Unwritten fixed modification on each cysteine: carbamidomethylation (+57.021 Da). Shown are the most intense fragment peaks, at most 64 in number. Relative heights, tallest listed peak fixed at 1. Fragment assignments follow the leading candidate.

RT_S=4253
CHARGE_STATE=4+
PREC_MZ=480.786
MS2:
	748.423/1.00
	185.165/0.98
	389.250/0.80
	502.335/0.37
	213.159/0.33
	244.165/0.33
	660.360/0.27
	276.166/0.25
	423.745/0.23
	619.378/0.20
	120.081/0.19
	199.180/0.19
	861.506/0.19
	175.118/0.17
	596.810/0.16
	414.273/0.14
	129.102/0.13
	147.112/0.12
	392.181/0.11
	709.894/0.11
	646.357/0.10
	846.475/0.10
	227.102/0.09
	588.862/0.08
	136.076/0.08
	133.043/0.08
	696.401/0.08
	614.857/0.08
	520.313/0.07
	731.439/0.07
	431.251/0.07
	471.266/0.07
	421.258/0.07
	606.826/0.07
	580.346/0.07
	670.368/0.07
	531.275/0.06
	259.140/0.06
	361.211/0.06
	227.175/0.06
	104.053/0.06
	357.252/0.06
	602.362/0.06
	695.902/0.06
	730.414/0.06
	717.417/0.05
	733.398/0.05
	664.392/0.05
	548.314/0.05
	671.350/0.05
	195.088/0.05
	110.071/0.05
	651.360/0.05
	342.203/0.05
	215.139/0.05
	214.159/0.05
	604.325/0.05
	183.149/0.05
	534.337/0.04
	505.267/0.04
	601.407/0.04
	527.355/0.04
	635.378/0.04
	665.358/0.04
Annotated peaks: y(1) +R 175.118, y(2) +T 276.166, y(3) +I 389.250, y(4) +L 502.335, y(5) +V 601.407, b(2) +LI 227.175, b(4) +GH 421.258, b(5) +I 534.337, b(11)++ 580.346, b(12)++ +C 660.360, b(13)++ +V 709.894, y(2)-NH3 259.140, b(12)-H2O++ 651.360, a(2) 199.180, Imm-H 110.071, Imm-C(cam) 133.043
Ranking:
1) LIGHITKPELGCVLITR [90%]
PTMs: only the fixed ones; Elemental formula: C86H150N24O23S; Explained intensity: 30%; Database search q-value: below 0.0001; Protein's organism: Bacteroides intestinalis

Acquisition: Proteins were digested with trypsin. Recorded with HCD fragmentation (instrument: Orbitrap Exploris 480).